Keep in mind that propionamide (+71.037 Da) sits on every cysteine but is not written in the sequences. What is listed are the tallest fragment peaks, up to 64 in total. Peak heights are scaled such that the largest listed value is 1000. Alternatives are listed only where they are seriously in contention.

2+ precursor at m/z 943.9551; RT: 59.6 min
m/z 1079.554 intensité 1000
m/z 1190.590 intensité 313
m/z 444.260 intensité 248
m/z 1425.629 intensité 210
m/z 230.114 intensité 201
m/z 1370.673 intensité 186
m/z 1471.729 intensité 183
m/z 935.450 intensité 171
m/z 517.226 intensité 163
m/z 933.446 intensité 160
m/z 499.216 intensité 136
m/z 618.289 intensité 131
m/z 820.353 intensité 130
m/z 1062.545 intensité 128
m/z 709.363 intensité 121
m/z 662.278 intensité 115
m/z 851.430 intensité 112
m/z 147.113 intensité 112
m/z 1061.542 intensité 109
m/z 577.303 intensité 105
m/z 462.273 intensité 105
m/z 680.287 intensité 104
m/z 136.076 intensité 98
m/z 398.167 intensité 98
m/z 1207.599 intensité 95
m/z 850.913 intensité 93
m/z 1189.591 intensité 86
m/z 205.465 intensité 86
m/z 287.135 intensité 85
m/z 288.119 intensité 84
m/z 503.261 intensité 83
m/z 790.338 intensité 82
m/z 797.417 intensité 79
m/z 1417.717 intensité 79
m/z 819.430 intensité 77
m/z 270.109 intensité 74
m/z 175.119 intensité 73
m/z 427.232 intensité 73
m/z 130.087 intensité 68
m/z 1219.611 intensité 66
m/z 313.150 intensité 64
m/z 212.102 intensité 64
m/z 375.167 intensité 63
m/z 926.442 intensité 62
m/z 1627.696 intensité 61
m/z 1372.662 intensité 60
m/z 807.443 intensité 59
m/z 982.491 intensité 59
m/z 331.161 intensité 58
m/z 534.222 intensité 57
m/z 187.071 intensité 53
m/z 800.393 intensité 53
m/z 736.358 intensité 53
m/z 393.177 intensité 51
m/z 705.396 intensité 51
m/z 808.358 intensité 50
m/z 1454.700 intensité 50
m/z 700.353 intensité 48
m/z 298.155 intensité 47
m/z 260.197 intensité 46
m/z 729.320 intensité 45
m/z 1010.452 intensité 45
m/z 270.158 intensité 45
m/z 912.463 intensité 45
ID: ADTQTYQPYNKDW[+15.9949]IK
Confidence: 90%
Not ruled out: none
Mods: oxidation on W13; Elemental formula: C85H123N21O28; Theoretical neutral mass: 1885.8846 Da; Neutral mass: 1885.896 Da; Order not shown by the fragments: A1-D2
Peaks accounted for:
y1-NH3 130.087
Imm-Y 136.076
y1 147.113
b2 187.071
internal-TQ-H2O 212.102
internal-TQ 230.114
y2 260.197
b3-H2O 270.109
b3 288.119
internal-TQT-H2O 313.150
internal-TQT 331.161
internal-PYN 375.167
internal-QTY 393.177
b4-H2O 398.167
y3-H2O 444.260
y3 462.273
b5-H2O 499.216
internal-PYNK 503.261
b5 517.226
y4 577.303
internal-PYNKD 618.289
b6-H2O 662.278
b6 680.287
y5 705.396
y11²⁺ 736.358
b7-H2O 790.338
y12²⁺ 800.393
b7 808.358
y6 819.430
y13²⁺ 850.913
parent-NH3²⁺ 935.450
y7 982.491
y8-H2O 1061.542
y8-NH3 1062.545
y8 1079.554
y9-H2O 1189.591
y9-NH3 1190.590
y9 1207.599
y10 1370.673
b12 1425.629
y11-NH3 1454.700
y11 1471.729
b13 1627.696

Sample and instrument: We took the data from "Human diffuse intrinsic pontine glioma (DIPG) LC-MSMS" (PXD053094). Sample origin: Homo sapiens. Experimental condition: material: anti-Flag immunoprecipitate from whole-cell lysate; extract: Flag affinity pull-down, SDS-PAGE gel bands. The proteins were cleaved with trypsin. Instrument: Q Exactive HF (fragmentation by HCD).